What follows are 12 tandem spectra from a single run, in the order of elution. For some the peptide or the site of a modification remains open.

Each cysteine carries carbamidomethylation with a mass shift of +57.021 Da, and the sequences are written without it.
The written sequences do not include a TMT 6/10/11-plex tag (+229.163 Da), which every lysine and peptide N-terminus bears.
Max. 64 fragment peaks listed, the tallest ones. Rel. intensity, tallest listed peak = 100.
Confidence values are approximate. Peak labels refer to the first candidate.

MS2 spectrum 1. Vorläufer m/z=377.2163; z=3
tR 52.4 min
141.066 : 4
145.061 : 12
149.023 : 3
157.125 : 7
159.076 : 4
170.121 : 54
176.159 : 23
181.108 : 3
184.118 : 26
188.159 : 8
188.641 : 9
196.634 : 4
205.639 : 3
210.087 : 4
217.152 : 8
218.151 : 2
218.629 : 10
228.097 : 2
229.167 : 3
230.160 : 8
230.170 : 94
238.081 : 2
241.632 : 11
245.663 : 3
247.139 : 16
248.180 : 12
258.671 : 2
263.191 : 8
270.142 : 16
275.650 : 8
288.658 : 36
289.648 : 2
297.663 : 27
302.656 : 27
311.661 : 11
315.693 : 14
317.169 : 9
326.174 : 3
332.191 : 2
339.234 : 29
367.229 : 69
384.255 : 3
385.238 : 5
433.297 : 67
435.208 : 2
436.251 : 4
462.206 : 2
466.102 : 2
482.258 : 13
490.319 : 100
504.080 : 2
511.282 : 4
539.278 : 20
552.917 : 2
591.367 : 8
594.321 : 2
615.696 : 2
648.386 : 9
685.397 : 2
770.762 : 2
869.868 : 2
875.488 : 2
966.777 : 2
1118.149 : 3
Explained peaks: -
Top hit: no peptide assigned

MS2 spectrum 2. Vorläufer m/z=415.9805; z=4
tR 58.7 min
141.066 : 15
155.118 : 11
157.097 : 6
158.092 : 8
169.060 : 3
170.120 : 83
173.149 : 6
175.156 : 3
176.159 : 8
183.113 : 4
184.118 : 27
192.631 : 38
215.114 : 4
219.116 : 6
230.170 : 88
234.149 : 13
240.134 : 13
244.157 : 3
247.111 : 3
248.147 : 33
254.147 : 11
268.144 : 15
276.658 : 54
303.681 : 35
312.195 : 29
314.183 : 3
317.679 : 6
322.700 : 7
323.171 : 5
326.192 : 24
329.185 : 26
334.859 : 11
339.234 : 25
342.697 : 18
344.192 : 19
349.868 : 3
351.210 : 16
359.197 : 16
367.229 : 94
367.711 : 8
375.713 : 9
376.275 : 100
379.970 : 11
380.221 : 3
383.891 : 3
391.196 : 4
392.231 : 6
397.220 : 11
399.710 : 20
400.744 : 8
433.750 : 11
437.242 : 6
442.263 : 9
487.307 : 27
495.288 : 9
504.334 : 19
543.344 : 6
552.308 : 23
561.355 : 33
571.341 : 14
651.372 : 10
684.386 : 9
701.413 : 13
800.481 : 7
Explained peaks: -
Top hit: none found

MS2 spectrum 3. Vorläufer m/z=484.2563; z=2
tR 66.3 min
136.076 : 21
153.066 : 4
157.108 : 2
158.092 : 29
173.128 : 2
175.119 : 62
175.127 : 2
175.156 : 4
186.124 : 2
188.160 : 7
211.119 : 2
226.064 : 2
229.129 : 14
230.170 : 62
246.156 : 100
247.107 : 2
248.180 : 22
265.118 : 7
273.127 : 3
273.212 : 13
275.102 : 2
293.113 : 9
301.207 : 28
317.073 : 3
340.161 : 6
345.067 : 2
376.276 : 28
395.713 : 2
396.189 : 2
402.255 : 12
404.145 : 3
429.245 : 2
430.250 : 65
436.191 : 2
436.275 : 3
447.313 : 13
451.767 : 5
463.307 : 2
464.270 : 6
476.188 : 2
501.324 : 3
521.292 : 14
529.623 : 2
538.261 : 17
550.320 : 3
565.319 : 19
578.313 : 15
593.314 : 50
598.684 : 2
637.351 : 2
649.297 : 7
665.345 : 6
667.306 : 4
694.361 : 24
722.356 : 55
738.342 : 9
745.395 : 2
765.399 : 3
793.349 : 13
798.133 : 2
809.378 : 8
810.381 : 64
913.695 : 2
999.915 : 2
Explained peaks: -
Top hit: no peptide assigned

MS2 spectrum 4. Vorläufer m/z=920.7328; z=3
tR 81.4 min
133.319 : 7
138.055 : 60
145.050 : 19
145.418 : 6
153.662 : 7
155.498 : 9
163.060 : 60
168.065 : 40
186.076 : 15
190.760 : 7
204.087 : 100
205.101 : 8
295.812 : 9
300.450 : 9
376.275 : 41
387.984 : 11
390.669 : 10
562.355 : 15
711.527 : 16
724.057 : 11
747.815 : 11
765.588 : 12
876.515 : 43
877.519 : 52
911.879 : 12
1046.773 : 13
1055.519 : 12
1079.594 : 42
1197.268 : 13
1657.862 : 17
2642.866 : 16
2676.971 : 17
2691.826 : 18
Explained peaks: -
Top hit: unknown

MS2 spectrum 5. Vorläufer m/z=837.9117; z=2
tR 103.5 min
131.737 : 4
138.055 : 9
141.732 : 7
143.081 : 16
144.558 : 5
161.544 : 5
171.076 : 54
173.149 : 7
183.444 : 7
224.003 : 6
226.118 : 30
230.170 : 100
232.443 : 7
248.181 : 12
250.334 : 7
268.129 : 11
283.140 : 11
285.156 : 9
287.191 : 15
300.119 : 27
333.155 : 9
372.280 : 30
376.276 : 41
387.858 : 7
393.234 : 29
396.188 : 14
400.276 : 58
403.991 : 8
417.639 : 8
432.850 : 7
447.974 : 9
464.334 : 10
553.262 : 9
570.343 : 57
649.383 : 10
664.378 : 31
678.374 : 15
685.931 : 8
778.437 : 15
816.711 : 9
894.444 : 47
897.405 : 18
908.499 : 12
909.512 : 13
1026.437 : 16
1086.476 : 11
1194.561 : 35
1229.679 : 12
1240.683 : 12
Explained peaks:
* 230.170 = whole tag
* 376.276 = y1
* 393.234 = b1
* 897.405 = b5
* 1026.437 = b6
* 778.437 = y4
* 649.383 = y3
* 553.262 = b2
Top hit: YCNTEECLK (60%)

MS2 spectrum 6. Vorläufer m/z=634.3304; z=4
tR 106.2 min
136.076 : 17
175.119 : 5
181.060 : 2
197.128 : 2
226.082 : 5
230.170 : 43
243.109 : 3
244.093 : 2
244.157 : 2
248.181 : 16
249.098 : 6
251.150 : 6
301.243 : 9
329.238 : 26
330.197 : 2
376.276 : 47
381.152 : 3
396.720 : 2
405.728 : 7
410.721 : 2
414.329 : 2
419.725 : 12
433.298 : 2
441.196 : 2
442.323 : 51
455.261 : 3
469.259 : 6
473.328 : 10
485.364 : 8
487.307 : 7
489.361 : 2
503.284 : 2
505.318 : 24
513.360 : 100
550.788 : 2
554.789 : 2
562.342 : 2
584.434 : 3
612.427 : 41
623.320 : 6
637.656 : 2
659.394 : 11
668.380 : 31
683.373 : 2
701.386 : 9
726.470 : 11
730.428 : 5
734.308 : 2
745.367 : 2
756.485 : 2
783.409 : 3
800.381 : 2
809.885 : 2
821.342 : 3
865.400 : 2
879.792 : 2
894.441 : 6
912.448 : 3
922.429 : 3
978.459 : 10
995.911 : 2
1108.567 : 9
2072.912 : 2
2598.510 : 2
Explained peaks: -
Top hit: unassigned

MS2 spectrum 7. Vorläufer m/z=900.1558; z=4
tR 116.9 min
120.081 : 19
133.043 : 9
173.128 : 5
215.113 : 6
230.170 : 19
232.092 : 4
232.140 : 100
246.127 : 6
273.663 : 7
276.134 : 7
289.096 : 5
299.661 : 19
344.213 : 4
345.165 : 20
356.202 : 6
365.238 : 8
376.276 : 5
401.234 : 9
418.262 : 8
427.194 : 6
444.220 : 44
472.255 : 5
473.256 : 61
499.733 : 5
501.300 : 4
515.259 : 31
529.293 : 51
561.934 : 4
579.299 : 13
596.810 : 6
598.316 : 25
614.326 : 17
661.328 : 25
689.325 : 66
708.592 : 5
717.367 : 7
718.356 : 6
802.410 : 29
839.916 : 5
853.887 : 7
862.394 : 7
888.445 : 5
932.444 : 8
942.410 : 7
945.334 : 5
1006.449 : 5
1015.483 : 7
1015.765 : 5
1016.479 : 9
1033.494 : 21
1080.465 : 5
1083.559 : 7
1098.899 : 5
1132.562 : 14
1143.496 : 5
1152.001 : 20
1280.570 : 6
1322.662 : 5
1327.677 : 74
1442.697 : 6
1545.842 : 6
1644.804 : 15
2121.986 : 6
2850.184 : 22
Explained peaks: -
Top hit: unassigned

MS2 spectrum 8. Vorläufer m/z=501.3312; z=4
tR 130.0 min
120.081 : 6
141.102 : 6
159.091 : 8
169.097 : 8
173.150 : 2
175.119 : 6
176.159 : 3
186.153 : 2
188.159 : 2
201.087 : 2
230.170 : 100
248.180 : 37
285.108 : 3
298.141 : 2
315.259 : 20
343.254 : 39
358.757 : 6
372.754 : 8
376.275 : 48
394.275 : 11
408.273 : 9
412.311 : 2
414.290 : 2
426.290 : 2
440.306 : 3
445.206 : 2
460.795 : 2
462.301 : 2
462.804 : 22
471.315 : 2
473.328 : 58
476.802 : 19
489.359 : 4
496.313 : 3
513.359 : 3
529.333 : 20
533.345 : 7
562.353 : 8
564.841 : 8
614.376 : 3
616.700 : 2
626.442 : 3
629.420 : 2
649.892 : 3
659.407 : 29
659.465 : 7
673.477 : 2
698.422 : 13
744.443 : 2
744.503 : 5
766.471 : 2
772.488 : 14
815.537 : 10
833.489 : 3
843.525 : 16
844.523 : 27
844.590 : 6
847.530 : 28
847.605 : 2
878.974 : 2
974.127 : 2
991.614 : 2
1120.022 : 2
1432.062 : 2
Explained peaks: -
Top hit: unassigned

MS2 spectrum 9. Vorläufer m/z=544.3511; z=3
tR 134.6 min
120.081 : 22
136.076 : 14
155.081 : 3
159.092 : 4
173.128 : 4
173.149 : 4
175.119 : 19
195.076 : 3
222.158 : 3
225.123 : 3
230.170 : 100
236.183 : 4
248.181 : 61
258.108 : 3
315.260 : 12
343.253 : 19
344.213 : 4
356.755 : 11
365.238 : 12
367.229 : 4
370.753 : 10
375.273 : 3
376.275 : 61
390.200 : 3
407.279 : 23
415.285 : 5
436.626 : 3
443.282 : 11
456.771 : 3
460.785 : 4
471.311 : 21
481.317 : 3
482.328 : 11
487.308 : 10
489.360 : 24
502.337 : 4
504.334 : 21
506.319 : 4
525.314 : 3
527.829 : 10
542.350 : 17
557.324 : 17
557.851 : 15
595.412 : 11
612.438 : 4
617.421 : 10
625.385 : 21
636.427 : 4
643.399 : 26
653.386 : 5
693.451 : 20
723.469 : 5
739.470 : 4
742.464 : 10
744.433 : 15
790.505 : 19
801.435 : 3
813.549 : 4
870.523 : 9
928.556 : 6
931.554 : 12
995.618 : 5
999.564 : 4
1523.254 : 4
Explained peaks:
* 230.170 = whole tag
* 376.275 = y1
* 489.360 = y2
* 120.081 = immonium F
* 693.451 = y4
* 790.505 = y5
* 557.851 = y8-H2O 2+
* 595.412 = b3-NH3
* 482.328 = b2-NH3
* 370.753 = b4 2+
* 723.469 = b4-NH3
* 995.618 = b7
* 612.438 = b3
* 636.427 = y3
Top hit: RLLQTPGFLK (95%)
Modifications: only the fixed ones
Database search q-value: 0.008
Protein: Derlin-3 (DERL3, Q96Q80)
Protein positions: 197-206
Protein's organism: Homo sapiens

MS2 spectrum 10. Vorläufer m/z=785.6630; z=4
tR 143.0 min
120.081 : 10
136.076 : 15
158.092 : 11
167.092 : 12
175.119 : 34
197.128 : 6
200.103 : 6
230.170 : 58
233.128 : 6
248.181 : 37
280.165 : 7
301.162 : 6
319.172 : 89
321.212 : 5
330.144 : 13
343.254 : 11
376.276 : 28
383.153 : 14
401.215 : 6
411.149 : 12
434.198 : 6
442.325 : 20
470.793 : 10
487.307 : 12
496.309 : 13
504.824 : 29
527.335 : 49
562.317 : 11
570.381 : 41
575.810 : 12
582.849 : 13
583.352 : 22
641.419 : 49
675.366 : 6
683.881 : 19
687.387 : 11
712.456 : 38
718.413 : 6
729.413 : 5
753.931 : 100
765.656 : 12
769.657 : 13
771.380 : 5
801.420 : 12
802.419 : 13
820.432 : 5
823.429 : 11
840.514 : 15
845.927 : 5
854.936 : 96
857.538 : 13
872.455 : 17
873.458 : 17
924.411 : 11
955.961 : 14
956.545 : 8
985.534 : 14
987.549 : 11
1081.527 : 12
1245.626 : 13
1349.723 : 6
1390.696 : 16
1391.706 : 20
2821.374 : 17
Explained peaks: -
Top hit: no reliable match

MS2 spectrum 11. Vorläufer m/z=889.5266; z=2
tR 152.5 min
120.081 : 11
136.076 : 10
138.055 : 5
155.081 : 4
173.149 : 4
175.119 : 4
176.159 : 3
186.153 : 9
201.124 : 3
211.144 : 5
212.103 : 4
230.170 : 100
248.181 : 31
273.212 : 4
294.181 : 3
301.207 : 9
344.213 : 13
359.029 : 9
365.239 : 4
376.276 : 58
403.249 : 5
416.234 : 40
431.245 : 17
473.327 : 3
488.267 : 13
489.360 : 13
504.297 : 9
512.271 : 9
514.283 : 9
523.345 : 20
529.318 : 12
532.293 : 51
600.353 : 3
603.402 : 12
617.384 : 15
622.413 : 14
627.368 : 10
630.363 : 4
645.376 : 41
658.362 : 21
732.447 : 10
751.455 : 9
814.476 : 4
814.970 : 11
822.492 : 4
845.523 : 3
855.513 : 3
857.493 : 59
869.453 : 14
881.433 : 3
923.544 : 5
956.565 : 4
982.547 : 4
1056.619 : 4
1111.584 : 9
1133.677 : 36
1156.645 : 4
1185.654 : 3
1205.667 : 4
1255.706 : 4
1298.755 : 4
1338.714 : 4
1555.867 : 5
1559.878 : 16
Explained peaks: -
Top hit: unassigned

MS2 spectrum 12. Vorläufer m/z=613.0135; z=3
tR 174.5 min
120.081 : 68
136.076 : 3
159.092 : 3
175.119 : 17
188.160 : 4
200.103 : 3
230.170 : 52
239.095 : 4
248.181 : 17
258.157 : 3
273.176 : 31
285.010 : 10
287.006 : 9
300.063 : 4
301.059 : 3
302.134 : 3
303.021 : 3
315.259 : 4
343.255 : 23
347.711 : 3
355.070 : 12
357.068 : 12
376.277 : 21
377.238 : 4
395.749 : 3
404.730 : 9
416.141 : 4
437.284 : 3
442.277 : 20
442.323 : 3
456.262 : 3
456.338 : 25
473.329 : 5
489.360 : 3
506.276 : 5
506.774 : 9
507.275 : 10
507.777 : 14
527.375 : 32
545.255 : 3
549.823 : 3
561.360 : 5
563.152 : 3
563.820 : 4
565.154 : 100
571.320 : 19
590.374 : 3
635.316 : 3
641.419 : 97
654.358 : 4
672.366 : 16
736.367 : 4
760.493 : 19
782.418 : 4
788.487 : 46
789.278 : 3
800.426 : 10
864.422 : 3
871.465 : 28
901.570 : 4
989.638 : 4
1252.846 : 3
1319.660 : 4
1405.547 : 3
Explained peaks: -
Top hit: no confident match

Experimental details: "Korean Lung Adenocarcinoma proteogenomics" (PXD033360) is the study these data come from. The sample was prepared from Homo sapiens. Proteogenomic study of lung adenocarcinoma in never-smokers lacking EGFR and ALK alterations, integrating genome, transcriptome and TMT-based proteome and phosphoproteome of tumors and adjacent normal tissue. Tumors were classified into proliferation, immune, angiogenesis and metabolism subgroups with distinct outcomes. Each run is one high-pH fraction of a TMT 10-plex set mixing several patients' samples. Experimental condition: material: lung tissue; clinical group: never-smoker lung adenocarcinoma without EGFR or ALK alteration; extract: tryptic peptides, high-pH reversed-phase fraction, global proteome; fraction: 6. The peptides result from digestion with trypsin. Spectra from Q Exactive, fragmentation method HCD.